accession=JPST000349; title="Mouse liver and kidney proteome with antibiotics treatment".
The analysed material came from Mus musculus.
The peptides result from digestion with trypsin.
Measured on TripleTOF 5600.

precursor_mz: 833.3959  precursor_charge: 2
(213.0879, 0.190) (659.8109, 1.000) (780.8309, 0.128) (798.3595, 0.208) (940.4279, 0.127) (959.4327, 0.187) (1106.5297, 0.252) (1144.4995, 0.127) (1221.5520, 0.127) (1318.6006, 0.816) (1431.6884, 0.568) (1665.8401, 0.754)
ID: AYLPDFESGSNNPVR - 90%
Mods: none | Calculated mass: 1664.7794 Da | Error: -1.3 ppm | Bonds covered: 4 of 14 | Protein match: Low-density lipoprotein receptor-related protein 2 (Lrp2, A2ARV4) | Species: Mus musculus | Precursor neutral mass: 1664.777 Da | Order not shown by the fragments: A1-Y2, F6-R15
Fragment assignments: internal-PD = 213.0879, y12++ = 659.8109, y10+ = 1106.5297, y11+ = 1221.5520, y12+ = 1318.6006, y13+ = 1431.6884